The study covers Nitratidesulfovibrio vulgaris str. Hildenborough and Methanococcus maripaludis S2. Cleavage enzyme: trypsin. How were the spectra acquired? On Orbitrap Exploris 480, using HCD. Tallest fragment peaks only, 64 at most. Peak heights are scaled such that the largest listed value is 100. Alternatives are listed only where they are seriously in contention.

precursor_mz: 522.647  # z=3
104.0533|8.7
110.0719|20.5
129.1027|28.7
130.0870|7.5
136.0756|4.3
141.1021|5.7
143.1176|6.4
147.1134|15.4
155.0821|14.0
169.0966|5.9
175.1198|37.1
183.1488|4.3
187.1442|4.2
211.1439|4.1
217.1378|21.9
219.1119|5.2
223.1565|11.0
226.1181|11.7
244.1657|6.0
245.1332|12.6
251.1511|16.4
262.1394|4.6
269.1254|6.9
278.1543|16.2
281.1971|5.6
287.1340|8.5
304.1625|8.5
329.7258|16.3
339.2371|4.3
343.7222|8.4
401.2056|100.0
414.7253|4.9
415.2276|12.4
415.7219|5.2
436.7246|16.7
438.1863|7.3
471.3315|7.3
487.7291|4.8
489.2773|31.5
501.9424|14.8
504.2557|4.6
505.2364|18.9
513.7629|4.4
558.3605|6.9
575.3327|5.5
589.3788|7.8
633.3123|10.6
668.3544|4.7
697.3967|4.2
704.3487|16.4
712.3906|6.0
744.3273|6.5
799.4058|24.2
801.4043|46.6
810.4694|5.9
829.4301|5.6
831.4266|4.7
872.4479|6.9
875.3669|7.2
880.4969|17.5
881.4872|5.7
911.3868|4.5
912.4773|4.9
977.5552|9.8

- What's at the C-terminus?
  Lysine, i.e. K.

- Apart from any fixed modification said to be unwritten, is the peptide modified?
  No.

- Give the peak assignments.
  {"y1 +K": 147.1134, "y2 +D": 262.1394, "y5 +SII": 575.3327, "y6 +H": 712.3906, "y8 +PA": 880.4969, "y9 +P": 977.5552, "y9++": 489.2773, "b2 +HL": 251.1511, "b5 +KPL": 589.3788, "b6++ +P": 343.7222, "y1-H2O": 129.1027, "y1-NH3": 130.0870, "a2": 223.1565, "H immonium": 110.0719}

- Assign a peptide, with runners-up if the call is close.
  HLKPLPPAHSIIDK
Estimated confidence: 0.99